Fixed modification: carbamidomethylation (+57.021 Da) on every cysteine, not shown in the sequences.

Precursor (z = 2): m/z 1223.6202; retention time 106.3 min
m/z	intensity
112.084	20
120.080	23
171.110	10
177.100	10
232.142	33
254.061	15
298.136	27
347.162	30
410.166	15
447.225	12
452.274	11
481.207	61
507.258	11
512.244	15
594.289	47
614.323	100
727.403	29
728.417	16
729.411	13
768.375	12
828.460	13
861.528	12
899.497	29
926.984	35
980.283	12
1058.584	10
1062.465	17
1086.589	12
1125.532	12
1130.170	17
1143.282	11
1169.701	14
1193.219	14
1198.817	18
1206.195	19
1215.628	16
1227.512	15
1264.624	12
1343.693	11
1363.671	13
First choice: DFFALPEAVIEESVATLPGLDGR 90%
Modifications: none
Chemical formula: C111H172N26O36
Matched intensity: 55%
Bonds covered: 10 of 22
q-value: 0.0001
Observed mass: 2445.226 Da
Order taken from the database: D1-F3, P6-I10, E11-V14, P18-L20, G22-R23
Identified fragments:
mz,ion
120.080,Imm-F
232.142,y2
298.136,int(PEA)
347.162,y3
410.166,b3
481.207,b4
594.289,b5
614.323,y6
727.403,y7
828.460,y8
899.497,y9
926.984,y18 2+
1343.693,y13

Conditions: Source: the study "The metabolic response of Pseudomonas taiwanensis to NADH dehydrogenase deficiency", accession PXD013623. The sample was taken from Pseudomonas taiwanensis. Experimental condition: strain: VLB120; material: cells. The sample was digested using trypsin. Note that the instrument was 6550 iFunnel Q-TOF LC/MS.